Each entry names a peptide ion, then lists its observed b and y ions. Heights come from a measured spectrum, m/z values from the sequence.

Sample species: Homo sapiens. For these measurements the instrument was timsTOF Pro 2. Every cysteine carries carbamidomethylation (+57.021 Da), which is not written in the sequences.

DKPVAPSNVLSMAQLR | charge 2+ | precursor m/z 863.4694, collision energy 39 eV
440.25 1000 b4
1021.57 828 b10
511.29 667 b5
1215.65 609 y11
809.42 586 b8
1286.69 540 y12
1385.76 506 y13
705.37 460 y6
1031.57 368 y9
1118.60 368 y10
818.46 218 y7
1482.81 103 y14

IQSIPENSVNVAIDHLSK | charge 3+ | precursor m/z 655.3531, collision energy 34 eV
242.15 1000 b2
442.27 670 b4
713.37 635 y13++
761.90 559 y14++
548.31 547 y10++
539.32 482 b5
648.85 477 y12++
783.44 418 y7
599.31 394 y5
996.55 382 y9
909.47 376 b17++
869.44 318 b8
1296.69 312 y12
329.18 294 b3
712.40 206 y6
882.50 118 y8

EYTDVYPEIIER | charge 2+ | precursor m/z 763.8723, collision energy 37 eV
756.43 1000 y6
1234.63 512 y10
919.49 507 y7
293.11 364 b2
509.19 340 b4
771.32 335 b6
659.37 287 y5
868.37 263 b7
608.26 258 b5
304.16 220 y2
1133.58 167 y9
530.33 148 y4
1018.56 120 y8

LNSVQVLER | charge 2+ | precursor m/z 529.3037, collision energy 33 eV
516.31 1000 y4
743.44 890 y6
644.37 824 y5
414.23 703 b4
228.13 659 b2
417.25 539 y3
944.52 396 y8
315.17 374 b3
830.47 363 y7

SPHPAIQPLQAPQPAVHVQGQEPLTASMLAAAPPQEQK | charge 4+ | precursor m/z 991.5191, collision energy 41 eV
726.38 1000 y6
1052.57 468 y10
471.26 461 b9++
939.49 435 y9
731.38 408 b7
470.25 375 y9++
1156.10 363 b22++
797.42 296 y7
868.45 292 y8
570.81 277 b11++
1027.55 277 b20++
1442.73 277 y14
363.69 262 y6++
683.37 259 b13++
315.17 243 y5++
1447.75 243 y28++
1183.61 236 y11
1261.17 221 b24++
629.33 206 y5
603.32 191 b6
1215.63 150 y23++
1390.73 150 b27++
1347.21 139 b26++
1140.62 131 b11
1299.67 86 y25++
1091.58 41 b21++
1270.65 41 y12
1069.58 34 b10

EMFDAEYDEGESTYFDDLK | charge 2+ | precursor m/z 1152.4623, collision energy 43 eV
988.46 1000 y8
490.25 700 y4
523.19 584 b4
594.22 569 b5
637.32 562 y5
1001.36 516 b8
1130.40 508 b9
723.27 485 b6
1303.57 446 y11
901.43 377 y7
1316.46 338 b11
1581.66 331 y13
800.38 315 y6
1117.50 315 y9
1418.60 300 y12
375.22 261 y3
886.33 261 b7

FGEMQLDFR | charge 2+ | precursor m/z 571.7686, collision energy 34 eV
322.19 1000 y2
809.40 634 y6
550.30 606 y4
334.14 563 b3
995.46 432 y8
938.44 295 y7
465.18 290 b4
437.21 257 y3
678.36 251 y5

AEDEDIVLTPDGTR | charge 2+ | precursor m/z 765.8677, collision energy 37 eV
560.18 1000 b5
673.27 920 b6
333.19 760 y3
646.32 747 y6
759.40 693 y7
858.47 693 y8
986.47 600 b9
772.34 520 b7
885.42 373 b8
545.27 293 y5
1086.58 253 y10

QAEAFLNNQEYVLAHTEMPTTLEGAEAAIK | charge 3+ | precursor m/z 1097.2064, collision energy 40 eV
600.83 1000 y12++
1545.76 861 y28++
547.25 842 b5
979.97 812 b17++
885.44 762 y17++
1201.60 743 y22++
329.15 683 b3
1258.62 574 y23++
1315.64 574 y24++
774.38 525 b7
666.35 495 y13++
660.34 426 b6
400.18 406 b4
1331.69 406 y13
1200.65 396 y12
1045.49 307 b18++
1316.12 228 b23++

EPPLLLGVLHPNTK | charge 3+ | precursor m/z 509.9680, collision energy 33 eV
248.16 1000 y2
651.40 989 y12++
362.20 807 y3
709.40 774 y6
596.32 742 y5
1091.66 656 y10
459.26 645 y4
691.40 581 b13++
978.57 527 y9
865.49 237 y8

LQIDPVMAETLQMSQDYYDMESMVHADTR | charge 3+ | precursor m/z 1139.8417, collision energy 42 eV
276.17 1000 y2
1532.15 960 y26++
470.26 870 b4
242.15 720 b2
809.34 710 y13++
666.38 660 b6
1211.01 650 y20++
1103.95 620 y18++
355.23 570 b3
567.31 570 b5
1474.63 520 y25++
599.29 430 y5
1275.53 430 y21++
868.46 230 b8
797.42 220 b7
1588.69 220 y27++
997.50 140 b9
1339.69 110 b12

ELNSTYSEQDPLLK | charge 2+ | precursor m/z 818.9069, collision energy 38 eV
243.13 1000 b2
929.49 946 y8
585.36 751 y5
260.20 685 y2
708.32 597 b6
357.18 584 b3
713.42 550 y6
795.35 517 b7
373.28 510 y3
1092.56 456 y9
1193.60 416 y10
1264.53 349 b11
1280.64 342 y11
444.21 275 b4
842.46 208 y7
1394.68 174 y12
470.33 87 y4

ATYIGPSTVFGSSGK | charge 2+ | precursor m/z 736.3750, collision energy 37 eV
782.40 1000 y8
291.17 987 y3
378.20 974 y4
1023.51 857 y11
506.26 818 b5
336.16 675 b3
449.24 662 b4
966.49 662 y10
1299.66 610 y13
869.44 597 y9
435.22 520 y5
582.29 325 y6
1136.59 312 y12
681.36 273 y7

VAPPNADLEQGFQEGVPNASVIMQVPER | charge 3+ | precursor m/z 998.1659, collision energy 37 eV
670.85 1000 y12++
813.42 824 y15++
872.47 706 y7
628.34 676 y5
401.21 647 y3
1129.60 647 y10
1367.66 608 b13
971.53 549 y8
550.30 539 b6
748.90 529 y14++
1496.70 520 b14
759.38 500 y6
500.28 392 y4
1652.79 323 b16
1340.70 314 y12
1411.69 314 y26++
1239.60 304 b12
1553.72 284 b15
1257.62 206 y23++
1058.57 177 y9
907.45 88 b9